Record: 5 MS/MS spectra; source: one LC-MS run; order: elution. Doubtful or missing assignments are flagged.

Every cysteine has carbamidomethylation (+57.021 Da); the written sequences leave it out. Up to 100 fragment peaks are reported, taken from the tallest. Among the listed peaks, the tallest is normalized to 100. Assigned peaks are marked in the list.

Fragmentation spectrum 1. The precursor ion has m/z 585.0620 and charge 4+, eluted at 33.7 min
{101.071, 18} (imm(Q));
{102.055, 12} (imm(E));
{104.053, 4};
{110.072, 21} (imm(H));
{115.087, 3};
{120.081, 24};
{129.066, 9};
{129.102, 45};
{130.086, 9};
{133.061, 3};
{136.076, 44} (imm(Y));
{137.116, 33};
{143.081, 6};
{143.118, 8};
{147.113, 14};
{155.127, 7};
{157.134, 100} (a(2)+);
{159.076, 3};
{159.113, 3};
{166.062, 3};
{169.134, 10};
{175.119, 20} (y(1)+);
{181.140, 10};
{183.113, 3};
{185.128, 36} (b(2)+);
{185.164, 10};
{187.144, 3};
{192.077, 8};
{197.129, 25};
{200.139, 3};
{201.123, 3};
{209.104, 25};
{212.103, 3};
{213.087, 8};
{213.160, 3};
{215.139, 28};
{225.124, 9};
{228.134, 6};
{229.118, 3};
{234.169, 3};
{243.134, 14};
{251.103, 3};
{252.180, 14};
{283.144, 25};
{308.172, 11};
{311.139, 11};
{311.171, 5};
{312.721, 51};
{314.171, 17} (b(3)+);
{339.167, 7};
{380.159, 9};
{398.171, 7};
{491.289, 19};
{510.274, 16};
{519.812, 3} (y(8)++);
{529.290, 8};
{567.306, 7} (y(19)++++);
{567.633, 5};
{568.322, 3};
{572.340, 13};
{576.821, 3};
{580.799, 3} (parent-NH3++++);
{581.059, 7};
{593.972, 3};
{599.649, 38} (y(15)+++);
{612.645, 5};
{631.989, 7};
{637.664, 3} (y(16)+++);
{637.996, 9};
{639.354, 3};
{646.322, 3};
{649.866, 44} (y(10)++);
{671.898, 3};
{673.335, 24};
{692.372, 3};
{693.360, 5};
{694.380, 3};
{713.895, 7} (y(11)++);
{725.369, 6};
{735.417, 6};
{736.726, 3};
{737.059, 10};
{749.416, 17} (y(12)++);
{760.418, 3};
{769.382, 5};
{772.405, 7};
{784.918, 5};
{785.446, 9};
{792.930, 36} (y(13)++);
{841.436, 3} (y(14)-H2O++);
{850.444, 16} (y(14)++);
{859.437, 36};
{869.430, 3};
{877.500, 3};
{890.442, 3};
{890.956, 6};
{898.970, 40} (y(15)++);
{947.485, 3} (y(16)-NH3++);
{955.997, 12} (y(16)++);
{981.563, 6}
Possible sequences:
- AIEINPDSAQPYKWRGKAHR - 99%
Mass error: +2.2 ppm
Backbone bonds with an ion: 12 of 19
Precursor neutral mass: 2336.219 Da

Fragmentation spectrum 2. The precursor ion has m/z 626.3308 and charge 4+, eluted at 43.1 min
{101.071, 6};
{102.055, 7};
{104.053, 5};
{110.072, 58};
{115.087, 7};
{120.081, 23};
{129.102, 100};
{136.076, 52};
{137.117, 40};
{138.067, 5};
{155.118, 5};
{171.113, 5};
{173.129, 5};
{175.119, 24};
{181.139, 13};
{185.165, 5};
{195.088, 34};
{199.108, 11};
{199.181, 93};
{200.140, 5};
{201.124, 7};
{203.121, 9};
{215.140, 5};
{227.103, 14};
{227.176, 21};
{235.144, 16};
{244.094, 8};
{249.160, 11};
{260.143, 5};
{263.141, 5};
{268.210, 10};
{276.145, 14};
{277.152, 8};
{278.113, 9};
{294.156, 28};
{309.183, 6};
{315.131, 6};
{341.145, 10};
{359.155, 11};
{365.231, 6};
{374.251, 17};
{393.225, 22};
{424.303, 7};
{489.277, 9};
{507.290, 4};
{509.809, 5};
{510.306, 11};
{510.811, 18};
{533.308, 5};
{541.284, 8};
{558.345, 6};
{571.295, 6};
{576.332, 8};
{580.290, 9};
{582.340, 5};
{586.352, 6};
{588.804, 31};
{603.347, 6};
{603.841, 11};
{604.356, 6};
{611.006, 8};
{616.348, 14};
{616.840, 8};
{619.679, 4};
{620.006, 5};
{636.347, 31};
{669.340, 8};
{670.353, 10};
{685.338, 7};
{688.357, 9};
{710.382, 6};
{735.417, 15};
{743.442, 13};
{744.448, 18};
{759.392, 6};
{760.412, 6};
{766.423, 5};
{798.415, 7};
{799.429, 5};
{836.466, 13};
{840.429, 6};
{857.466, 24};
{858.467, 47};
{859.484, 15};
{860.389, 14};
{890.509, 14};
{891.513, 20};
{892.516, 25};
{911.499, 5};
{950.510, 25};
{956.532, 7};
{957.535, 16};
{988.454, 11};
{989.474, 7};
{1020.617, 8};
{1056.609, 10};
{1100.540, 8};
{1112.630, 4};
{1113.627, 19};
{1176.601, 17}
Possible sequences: not identified
Precursor neutral mass: 2501.294 Da

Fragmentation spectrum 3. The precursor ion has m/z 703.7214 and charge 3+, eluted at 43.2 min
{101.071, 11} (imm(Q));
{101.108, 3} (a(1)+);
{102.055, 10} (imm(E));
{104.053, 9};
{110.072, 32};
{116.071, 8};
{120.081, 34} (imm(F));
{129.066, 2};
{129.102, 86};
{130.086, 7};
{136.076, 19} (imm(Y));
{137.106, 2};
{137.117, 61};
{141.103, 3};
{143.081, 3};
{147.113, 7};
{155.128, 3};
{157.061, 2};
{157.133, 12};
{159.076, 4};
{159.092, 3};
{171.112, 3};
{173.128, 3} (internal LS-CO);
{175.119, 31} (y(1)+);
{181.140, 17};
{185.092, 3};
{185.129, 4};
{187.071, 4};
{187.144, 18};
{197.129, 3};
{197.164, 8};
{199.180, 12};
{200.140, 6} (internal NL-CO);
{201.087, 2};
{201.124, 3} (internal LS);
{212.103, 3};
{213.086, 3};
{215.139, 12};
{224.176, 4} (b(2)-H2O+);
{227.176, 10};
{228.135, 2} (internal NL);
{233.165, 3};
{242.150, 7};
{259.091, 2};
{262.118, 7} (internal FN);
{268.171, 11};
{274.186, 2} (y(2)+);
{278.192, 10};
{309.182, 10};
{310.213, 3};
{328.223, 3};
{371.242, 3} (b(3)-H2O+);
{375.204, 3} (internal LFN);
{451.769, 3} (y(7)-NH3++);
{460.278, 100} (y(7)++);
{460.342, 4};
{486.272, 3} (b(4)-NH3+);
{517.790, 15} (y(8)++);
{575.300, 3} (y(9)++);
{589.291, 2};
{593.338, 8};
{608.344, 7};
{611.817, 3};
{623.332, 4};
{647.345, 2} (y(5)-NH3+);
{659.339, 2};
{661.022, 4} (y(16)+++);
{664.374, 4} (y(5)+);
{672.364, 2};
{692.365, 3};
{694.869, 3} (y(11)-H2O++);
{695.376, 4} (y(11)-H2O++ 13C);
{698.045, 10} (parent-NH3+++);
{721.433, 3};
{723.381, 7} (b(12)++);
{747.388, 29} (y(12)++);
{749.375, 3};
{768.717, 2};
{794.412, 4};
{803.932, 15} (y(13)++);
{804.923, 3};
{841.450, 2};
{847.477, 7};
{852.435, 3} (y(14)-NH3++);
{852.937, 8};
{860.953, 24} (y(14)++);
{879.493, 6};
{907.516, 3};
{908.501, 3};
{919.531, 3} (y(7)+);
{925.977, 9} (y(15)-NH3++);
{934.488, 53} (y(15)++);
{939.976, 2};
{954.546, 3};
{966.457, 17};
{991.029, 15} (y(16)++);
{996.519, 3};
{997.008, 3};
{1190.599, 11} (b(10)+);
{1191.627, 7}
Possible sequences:
- KLFNLSKEDDVRQYVVR - 99%
Mass error: +2.1 ppm
Backbone bonds with an ion: 11 of 16
Precursor neutral mass: 2108.142 Da

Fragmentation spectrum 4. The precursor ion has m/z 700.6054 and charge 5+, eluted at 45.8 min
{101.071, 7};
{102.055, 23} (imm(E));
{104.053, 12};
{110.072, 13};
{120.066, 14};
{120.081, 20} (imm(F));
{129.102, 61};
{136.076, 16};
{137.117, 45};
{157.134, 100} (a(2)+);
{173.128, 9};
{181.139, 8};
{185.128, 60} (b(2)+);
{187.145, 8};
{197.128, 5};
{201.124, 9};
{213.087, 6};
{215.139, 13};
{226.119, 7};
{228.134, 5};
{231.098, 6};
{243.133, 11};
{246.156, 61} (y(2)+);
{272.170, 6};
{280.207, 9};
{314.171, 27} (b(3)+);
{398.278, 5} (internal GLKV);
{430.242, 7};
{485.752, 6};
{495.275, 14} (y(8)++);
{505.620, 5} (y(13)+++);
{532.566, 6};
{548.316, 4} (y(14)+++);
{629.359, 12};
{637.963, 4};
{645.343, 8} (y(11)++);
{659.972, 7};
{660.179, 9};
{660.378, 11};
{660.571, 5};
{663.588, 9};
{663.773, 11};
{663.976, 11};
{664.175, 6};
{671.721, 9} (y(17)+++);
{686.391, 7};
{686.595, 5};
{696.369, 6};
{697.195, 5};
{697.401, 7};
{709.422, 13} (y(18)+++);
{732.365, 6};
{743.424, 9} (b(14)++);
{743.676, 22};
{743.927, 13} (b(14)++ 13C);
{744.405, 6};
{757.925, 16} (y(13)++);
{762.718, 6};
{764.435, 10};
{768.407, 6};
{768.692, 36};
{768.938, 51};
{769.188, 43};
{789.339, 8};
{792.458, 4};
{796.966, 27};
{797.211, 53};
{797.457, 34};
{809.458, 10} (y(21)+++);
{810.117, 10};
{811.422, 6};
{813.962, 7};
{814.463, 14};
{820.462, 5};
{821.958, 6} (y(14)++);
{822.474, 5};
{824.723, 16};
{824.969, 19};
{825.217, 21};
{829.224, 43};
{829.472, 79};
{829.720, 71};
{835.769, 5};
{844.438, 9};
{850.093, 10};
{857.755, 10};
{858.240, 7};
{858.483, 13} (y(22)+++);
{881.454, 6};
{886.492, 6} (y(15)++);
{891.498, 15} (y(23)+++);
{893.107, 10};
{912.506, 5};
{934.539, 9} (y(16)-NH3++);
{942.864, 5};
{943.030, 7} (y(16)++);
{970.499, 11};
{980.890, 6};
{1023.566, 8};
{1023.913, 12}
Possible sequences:
- ALELTGLKVFGNEIKLEKPKGKDSKKERDAR as its M+1 isotope - 90%
Backbone bonds with an ion: 14 of 30
Precursor neutral mass: 3497.991 Da (M+1 peak)

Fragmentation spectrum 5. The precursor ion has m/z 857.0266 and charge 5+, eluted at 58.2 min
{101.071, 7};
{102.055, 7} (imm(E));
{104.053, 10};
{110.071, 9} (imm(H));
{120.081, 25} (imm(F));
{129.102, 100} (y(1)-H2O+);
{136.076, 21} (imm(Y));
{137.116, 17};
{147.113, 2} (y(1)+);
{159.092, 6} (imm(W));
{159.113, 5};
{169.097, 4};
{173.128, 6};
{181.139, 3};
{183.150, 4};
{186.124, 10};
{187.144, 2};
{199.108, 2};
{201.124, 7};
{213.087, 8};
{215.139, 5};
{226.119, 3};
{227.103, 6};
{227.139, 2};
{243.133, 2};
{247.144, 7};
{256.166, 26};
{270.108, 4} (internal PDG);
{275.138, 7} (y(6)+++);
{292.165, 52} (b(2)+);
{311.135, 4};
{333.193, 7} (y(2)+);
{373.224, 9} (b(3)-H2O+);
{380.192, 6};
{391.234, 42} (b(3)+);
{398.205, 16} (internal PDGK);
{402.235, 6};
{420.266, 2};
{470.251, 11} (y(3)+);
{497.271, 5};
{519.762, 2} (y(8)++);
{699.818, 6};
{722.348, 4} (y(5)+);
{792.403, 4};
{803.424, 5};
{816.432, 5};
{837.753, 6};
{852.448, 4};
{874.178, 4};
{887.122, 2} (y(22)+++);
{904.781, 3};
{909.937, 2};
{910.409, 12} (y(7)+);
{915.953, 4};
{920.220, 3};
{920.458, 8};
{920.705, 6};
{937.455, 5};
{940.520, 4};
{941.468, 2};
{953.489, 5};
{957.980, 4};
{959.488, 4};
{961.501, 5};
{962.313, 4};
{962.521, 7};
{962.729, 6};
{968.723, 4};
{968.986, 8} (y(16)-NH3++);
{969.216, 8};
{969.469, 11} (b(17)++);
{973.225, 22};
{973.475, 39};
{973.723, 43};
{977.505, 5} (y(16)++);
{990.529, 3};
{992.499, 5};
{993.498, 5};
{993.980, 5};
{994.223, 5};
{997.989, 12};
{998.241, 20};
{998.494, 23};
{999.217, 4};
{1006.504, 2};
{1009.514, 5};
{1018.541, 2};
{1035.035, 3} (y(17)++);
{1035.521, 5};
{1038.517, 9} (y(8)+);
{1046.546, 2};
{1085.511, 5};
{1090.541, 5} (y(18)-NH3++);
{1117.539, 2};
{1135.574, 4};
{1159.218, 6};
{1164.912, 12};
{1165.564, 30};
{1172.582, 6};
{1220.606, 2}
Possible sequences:
- YKVPDGKPENEFAFN(deam)AEFKDKDFAIDIIKSTHDHWK - 45%
- YKVPDGKPEN(deam)EFAFNAEFKDKDFAIDIIKSTHDHWK - 40%
Precursor neutral mass: 4280.097 Da

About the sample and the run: The sample originates from Homo sapiens. SILAC-labelled cell lysates mixed, limited proteolysis with proteinase K followed by trypsin (double digestion) or trypsin only (single digestion); bottom-up LC-MS/MS on a Q Exactive, three technical injections per biological replicate. Sample conditions: material: cell lysate; method: SILAC, Q Exactive; silac pair: MCF-10A vs MCF-7. The protease used was trypsin. Fragmentation: HCD.